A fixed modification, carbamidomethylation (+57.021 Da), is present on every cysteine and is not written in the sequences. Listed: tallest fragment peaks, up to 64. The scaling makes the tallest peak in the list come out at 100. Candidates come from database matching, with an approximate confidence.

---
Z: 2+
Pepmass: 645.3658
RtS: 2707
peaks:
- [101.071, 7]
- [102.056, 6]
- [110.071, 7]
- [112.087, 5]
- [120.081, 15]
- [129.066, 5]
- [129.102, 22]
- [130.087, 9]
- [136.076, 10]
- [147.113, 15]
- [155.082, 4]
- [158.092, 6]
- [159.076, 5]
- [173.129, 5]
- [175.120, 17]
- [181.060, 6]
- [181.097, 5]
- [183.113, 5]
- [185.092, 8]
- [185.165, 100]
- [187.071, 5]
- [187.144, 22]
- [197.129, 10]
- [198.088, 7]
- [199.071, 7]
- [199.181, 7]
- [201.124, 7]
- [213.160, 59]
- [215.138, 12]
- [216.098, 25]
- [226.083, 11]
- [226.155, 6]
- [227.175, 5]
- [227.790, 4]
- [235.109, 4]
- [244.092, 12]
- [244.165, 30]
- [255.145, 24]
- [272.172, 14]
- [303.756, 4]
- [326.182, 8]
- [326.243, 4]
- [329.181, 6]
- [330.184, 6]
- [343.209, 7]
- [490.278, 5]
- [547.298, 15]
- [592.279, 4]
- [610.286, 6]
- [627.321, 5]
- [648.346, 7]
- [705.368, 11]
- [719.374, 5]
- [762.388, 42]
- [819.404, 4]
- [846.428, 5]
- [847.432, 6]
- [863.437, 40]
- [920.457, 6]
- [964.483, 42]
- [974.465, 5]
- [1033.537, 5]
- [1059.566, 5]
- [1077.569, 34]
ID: VILTTGGTGFAPR [99%]
Mods: none
Molecular formula: C58H96N16O17
Monoisotopic mass: 1288.7139 Da
Error: +2.4 ppm
Matched intensity: 68%
Bond coverage: 11 of 12
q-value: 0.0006
From protein: Molybdenum cofactor synthesis protein cinnamon (cin, P39205)
Protein positions: 68-80
Organism: Drosophila melanogaster
Precursor neutral mass: 1288.717 Da
Order not fixed by the main ion series: V1-I2
Labelled peaks:
112.087 R-NH3 immonium
120.081 F immonium
158.092 y1-NH3
159.076 int. TG
175.120 y1
185.165 a2
187.144 int. LT-CO
197.129 int. LT-H2O
198.088 int. TGG-H2O
199.181 int. IL-CO
213.160 b2
215.138 int. LT
216.098 int. TGG
227.175 int. IL
255.145 y2-NH3
272.172 y2
326.182 y3-NH3
326.243 b3
343.209 y3
490.278 y4
547.298 y5
648.346 y6
705.368 y7
762.388 y8
863.437 y9
964.483 y10
1059.566 y11-H2O
1077.569 y11

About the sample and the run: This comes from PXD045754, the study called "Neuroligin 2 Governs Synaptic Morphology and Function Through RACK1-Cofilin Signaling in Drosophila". Sample organism: Drosophila melanogaster. Proteolytic enzyme: trypsin. Note that the data were acquired on Q Exactive with HCD fragmentation.